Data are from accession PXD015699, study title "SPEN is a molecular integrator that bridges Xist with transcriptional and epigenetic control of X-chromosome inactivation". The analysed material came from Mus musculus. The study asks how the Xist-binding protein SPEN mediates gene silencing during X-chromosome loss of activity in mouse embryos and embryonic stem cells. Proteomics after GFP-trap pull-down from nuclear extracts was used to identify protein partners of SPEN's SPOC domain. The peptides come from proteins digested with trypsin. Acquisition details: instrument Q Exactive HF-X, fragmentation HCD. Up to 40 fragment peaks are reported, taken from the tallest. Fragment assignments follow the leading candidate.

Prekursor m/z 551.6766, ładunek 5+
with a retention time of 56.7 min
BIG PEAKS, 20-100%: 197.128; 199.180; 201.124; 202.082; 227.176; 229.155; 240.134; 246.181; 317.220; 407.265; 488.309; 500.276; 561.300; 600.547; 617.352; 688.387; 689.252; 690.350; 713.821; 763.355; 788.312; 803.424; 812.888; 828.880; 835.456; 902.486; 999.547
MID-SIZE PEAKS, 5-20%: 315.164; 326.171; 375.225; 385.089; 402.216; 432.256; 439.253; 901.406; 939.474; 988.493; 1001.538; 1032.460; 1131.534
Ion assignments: y3 +KER (432.26), y4 +E (561.30), y6 +LE (803.42), y6++ (402.22), y7 +V (902.49), y8 +P (999.55), y8++ (500.28), b12++ (763.36), b13++ +V (812.89), int. PVE (326.17), int. PVLE (439.25)
Matches:
1. VWAHYEERPVEEVMPVLEEKER, probability 0.90
Modified residues: none; Theoretical neutral mass: 2753.3483 Da; Share of listed intensity explained: 33%
Likely co-fragmented peptide: QLTLGAYKHETEFAELEVK [z=4] - y2 (246.18), y3 (375.23), y4 (488.31), y5 (617.35), y6 (688.39), y7 (835.46)